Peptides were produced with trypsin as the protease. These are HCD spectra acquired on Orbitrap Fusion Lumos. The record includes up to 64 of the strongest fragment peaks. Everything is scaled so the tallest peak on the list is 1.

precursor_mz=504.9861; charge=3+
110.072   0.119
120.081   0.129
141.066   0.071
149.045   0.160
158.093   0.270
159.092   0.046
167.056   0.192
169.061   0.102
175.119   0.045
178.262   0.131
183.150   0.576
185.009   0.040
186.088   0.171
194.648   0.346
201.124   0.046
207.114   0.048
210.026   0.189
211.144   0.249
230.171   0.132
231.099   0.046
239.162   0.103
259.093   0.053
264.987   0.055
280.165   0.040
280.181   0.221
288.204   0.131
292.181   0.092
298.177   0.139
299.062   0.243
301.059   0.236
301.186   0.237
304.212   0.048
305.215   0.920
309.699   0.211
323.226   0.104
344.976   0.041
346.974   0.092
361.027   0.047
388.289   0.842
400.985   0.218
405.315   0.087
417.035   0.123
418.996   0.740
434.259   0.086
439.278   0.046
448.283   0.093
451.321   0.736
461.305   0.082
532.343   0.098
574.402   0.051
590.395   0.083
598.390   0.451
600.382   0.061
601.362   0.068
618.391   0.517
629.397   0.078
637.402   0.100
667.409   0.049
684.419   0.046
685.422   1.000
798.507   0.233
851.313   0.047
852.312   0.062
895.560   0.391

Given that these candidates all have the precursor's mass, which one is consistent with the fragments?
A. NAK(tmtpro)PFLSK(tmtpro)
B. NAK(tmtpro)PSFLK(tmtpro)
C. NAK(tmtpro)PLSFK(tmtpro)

Answer: C (NAK(tmtpro)PLSFK(tmtpro)). Matched b and y ions: 7 for A, 7 for B and 9 for C.

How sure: very strong, 99%
Fragment matches: 120.08 (Imm-F), 158.09 (a2), 169.06 (b2-17), 186.09 (b2), 280.17 (internal-PLS-18), 298.18 (internal-PLS), 301.19 (b3-17^2+), 305.22 (whole tag), 309.70 (b3^2+), 439.28 (y5-18^2+), 448.28 (y5^2+), 451.32 (y1), 590.40 (a3), 598.39 (y2), 600.38 (b3-18), 601.36 (b3-17), 618.39 (b3), 667.41 (y3-18), 685.42 (y3), 798.51 (y4), 895.56 (y5)